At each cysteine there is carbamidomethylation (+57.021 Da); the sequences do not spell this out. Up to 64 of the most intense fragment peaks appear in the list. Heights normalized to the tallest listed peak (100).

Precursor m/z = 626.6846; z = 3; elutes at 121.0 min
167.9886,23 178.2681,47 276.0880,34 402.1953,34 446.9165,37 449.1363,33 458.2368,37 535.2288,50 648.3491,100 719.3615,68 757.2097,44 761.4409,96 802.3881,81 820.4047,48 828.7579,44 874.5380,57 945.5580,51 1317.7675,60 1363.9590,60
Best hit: HAYYIATLALIATSLEK (fairly high, 90%)
Elemental formula: C88H140N20O25
Theoretical neutral mass: 1877.0299 Da
Protein match: Adenylosuccinate lyase (purB, Q99SX9)
Protein's organism: Staphylococcus aureus
Neutral mass: 1877.032 Da
Order not fixed by the main ion series: H1-Y4, I5-A6, A12-K17
Interpreted peaks: {"458.24": "b8-H2O++", "535.23": "b4+", "648.35": "y6+", "719.36": "b6+", "761.44": "y7+", "802.39": "b7-H2O+", "820.40": "b7+", "874.54": "y8+", "945.56": "y9+"}

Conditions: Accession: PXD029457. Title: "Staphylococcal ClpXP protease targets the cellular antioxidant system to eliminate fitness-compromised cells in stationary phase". The sample was sourced from Staphylococcus aureus. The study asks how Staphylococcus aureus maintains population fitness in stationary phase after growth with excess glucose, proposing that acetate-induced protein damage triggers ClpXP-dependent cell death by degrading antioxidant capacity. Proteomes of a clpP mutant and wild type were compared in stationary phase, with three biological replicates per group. Protease: trypsin. The experiment used Orbitrap Fusion Lumos as its mass spectrometer.